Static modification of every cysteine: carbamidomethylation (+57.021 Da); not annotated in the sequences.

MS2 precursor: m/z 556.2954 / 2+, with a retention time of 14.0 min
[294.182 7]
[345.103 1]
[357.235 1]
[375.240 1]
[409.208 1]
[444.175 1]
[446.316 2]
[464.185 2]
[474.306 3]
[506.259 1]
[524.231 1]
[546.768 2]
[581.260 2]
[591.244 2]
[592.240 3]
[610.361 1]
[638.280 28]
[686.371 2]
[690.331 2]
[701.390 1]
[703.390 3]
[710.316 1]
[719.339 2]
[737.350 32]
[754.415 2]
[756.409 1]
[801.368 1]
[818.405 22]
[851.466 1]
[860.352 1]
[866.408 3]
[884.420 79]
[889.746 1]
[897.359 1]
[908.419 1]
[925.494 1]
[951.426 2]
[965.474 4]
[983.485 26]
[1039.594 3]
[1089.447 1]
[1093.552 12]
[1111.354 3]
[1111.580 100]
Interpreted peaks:
ion	m/z
y(2)	294.182
GGDD internal	345.103
b(3)-H2O	357.235
b(3)	375.240
y(3)	409.208
a(4)	446.316
b(4)	474.306
y(4)	524.231
y(5)	581.260
y(6)	638.280
b(7)	703.390
y(7)-H2O	719.339
y(7)	737.350
b(8)-NH3	801.368
b(8)	818.405
y(8)-H2O	866.408
y(8)	884.420
b(9)	965.474
y(9)	983.485
p	1111.580
Candidates, best first:
  KVFVGGDDFK [0.99]
Mods: none; Chemical formula: C52H78N12O15; Monoisotopic mass: 1110.5710 Da; Precursor mass error: +4.8 ppm; Share of listed intensity explained: 86%; Residues whose order the peaks leave open: none

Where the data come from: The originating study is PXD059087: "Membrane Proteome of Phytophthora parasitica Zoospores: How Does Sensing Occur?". Sample source (organism): Phytophthora nicotianae. Recorded for this sample: material: zoospore flagella membrane fraction; time: zoospore stage; medium: V8 liquid medium, then 2% water agar for 7 days, zoospores released in water; extract: membrane-enriched (Mem-PER), SDS-PAGE gel band in-gel tryptic digest. The digest was prepared with trypsin. Acquisition instrument: timsTOF Pro.